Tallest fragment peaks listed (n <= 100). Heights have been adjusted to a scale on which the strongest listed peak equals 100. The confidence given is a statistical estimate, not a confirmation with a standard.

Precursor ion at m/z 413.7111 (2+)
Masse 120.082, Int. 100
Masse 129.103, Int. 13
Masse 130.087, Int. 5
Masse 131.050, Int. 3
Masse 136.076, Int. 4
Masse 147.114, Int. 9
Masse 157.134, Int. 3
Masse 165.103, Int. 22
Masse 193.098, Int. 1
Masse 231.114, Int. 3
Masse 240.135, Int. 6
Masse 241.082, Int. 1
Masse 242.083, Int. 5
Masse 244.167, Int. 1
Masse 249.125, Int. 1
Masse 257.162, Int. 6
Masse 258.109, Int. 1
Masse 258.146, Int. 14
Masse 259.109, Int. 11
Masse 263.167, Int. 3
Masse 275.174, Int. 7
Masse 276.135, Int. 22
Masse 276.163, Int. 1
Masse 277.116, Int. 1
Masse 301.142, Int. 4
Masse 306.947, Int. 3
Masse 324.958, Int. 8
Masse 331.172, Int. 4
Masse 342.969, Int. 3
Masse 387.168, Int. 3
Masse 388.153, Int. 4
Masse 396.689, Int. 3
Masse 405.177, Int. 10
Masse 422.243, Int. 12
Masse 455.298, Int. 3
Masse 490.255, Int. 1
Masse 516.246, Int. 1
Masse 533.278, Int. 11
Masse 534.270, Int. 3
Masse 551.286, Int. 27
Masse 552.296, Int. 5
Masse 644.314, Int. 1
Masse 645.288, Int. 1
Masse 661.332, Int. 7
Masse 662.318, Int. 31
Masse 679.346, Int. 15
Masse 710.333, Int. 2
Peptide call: FQEFQK
Chance of being right: 0.99
Close rivals: none close
Modified residues: none
Error: +6.7 ppm
Share of listed intensity explained: 77%
Order taken from the database: none
Fragment matches: immonium F = 120.082, y1-H2O = 129.103, y1-NH3 = 130.087, y1 = 147.114, y2-H2O = 257.162, internal-QE = 258.109, y2-NH3 = 258.146, b2-NH3 = 259.109, y2 = 275.174, b2 = 276.135, y5-H2O++ = 331.172, b3-H2O = 387.168, b3-NH3 = 388.153, b3 = 405.177, y3 = 422.243, y4-H2O = 533.278, y4 = 551.286, y5-H2O = 661.332, y5-NH3 = 662.318, y5 = 679.346

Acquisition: Sample source (organism): Homo sapiens. Cleaved with trypsin. Fragmentation method: HCD.